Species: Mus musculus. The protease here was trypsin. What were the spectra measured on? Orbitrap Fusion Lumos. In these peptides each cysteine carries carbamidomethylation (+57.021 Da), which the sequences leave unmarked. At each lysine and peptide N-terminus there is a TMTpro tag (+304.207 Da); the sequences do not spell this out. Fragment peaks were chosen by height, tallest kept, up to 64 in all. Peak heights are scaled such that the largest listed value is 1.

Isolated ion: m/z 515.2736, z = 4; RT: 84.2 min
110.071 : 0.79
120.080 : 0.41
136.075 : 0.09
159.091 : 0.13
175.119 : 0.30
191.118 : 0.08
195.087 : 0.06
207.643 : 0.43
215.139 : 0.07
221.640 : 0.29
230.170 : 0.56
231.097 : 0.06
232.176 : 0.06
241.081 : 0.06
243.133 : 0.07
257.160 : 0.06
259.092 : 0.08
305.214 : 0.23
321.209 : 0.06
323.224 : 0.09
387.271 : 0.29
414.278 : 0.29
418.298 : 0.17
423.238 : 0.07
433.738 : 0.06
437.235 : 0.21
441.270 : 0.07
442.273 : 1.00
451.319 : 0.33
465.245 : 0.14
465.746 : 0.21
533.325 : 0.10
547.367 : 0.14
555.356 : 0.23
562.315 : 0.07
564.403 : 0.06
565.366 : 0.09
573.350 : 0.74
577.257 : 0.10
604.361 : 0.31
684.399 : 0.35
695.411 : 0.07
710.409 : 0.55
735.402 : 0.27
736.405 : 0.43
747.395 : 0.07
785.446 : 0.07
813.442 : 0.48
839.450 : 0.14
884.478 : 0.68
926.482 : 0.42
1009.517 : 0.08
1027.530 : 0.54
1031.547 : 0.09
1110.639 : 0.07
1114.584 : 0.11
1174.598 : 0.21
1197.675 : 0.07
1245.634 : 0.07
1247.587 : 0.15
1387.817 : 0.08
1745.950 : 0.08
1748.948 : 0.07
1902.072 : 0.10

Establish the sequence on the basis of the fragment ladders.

The uncharged mass of the precursor at m/z 515.2736 (4+) is 2057.065 Da.

y series | from C-terminus | start H2O + H+ (19.018):
y1 175.119: +156.101 = R
y3 387.271: +212.152 = a gap that may be L/I + V (this step gives no order)
y4 573.350: +186.079 = W
y5 710.409: +137.059 = H
y6 839.450: +129.041 = E
y7 926.482: +87.032 = S
y8 1027.530: +101.048 = T
y9 1174.598: +147.068 = F
y10 1245.634: +71.036 = A
Gap between the last y ion and the whole peptide (MH+): 812.44 = a gap of unknown composition

b ladder from the N-terminus, baseline proton = 1.007:
b1 442.273: +441.266 = H with the terminal +304.21
b2 555.356: +113.083 = L/I
b3 684.399: +129.043 = E
b4 813.442: +129.043 = E
b5 884.478: +71.036 = A
b6 1031.547: +147.069 = F

What the steps support is HLEEAFTSEHW[212.152]R; they leave the rest open. Leu and Ile weigh the same, so both are written L.

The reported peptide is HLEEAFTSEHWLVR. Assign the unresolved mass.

LV accounts for the 212.152 gap (calc. 212.152).
Calculated mass 2057.066 Da; observed 2057.065 Da.

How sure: 99%
Peaks accounted for:
mz,ion
175.119,y1
387.271,y3
573.350,y4
710.409,y5
839.450,y6
926.482,y7
1027.530,y8
1174.598,y9
1245.634,y10
442.273,b1
221.640,b1++
555.356,b2
684.399,b3
813.442,b4
884.478,b5
1031.547,b6
257.160,y2-NH3
1009.517,y8-H2O
433.738,b5-H2O++
1114.584,b7-H2O
414.278,a1
785.446,a4
215.139,int(LE-CO)
231.097,int(EE-CO)
241.081,int(EE-H2O)
243.133,int(LE)
259.092,int(EE)
110.071,imm. H
120.080,imm. F
159.091,imm. W
305.214,tag ion